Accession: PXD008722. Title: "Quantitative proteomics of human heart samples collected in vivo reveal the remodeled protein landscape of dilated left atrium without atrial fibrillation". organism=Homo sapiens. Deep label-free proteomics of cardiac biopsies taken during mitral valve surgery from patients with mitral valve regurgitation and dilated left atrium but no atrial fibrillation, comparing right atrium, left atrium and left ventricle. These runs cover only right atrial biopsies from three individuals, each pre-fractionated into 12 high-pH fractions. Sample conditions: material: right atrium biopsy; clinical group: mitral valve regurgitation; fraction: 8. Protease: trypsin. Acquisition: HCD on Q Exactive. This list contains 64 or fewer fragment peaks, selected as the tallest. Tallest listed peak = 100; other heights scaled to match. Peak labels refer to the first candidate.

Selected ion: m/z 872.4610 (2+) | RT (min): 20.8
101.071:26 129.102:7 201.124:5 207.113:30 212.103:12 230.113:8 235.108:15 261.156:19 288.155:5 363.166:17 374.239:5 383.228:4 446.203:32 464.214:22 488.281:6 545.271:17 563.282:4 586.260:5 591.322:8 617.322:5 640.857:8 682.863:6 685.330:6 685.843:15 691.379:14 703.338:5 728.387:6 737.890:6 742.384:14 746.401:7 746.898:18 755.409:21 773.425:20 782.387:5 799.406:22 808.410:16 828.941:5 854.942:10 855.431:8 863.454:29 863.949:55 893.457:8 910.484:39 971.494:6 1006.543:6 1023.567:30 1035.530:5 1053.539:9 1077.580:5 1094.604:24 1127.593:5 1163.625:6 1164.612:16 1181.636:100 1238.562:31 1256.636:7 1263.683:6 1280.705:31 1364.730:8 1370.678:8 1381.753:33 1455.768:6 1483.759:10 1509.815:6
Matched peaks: {"y10": 1181.636, "prec-NH3²⁺": 863.949, "y7": 910.484, "y12": 1381.753, "b4-H2O": 446.203, "y11": 1280.705, "y8": 1023.567, "a2": 207.113, "prec-H2O²⁺": 863.454, "immonium Q": 101.071, "y9": 1094.604, "b4": 464.214, "b14²⁺": 799.406, "y13²⁺": 755.409, "y6": 773.425, "y2": 261.156, "y13-NH3²⁺": 746.898, "b5-H2O": 545.271, "b3": 363.166, "y10-NH3": 1164.612, "b2": 235.108, "b12²⁺": 685.843, "b13²⁺": 742.384, "y12²⁺": 691.379, "int QT-H2O": 212.103, "b13": 1483.759, "y10²⁺": 591.322, "int QT": 230.113, "b12": 1370.678, "y12-NH3": 1364.730, "y7-NH3": 893.457, "y11²⁺": 640.857, "y1-H2O": 129.102, "y13-H2O²⁺": 746.401, "b11": 1256.636, "y4": 488.281, "y10-H2O": 1163.625, "b9": 971.494, "y12-NH3²⁺": 682.863, "y13": 1509.815, "a13": 1455.768, "y11-NH3": 1263.683, "y8-NH3": 1006.543, "y3": 374.239, "y5": 617.322, "y9-NH3": 1077.580, "int TV": 201.124, "int TVS": 288.155, "b10": 1127.593, "b7-H2O": 703.338, "y14²⁺": 828.941, "b5": 563.282}
Peptide: SFQTVSALHRENLNK
Confidence: 0.99
Theoretical neutral mass: 1742.9064 Da
Intensity explained: 88%
Bond coverage: 14 of 14
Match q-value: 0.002
Termini: one end was not made by the enzyme